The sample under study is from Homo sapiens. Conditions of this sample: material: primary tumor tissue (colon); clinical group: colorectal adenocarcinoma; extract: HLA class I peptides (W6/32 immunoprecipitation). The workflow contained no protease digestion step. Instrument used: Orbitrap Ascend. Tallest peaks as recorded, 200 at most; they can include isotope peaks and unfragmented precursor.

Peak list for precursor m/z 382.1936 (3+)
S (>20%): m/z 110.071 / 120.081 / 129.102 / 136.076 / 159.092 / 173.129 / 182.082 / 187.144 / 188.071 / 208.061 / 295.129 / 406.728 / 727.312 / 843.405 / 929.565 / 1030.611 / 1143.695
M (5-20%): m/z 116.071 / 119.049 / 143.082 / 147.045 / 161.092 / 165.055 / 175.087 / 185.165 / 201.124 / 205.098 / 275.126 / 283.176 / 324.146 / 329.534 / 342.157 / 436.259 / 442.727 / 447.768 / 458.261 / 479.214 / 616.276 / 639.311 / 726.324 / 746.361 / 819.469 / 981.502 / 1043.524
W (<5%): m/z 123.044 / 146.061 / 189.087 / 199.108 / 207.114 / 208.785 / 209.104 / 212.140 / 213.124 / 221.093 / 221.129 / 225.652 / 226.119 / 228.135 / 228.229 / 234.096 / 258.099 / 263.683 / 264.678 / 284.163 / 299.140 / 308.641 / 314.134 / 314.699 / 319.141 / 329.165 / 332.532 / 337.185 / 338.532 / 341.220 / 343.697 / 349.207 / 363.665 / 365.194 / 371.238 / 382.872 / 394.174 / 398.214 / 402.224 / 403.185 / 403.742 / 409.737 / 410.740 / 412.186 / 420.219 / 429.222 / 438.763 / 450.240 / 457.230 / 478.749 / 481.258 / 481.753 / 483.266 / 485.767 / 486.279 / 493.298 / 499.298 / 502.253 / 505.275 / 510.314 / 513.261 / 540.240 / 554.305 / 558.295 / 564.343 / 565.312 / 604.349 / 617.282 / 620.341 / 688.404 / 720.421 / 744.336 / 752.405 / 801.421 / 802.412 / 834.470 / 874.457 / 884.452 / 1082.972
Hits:
- TSIVQHHHW | 0.99
Modified residues: none
Molecular formula: C52H73N17O13
Calculated mass: 1143.5574 Da
Precursor error: +1.4 ppm
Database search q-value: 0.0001
Observed mass: 1143.559 Da
Order not fixed by the main ion series: none
Assigned peaks:
  205.098 y1
  342.157 y2
  479.214 y3
  616.276 y4
  308.641 y4++
  744.336 y5
  843.405 y6
  478.749 y7++
  1043.524 y8
  189.087 b2
  324.146 y2-H2O
  727.312 y5-NH3
  513.261 y8-H2O++
  284.163 b3-H2O
  161.092 a2
  110.071 Imm-H
  159.092 Imm-W
  617.282 y4 13C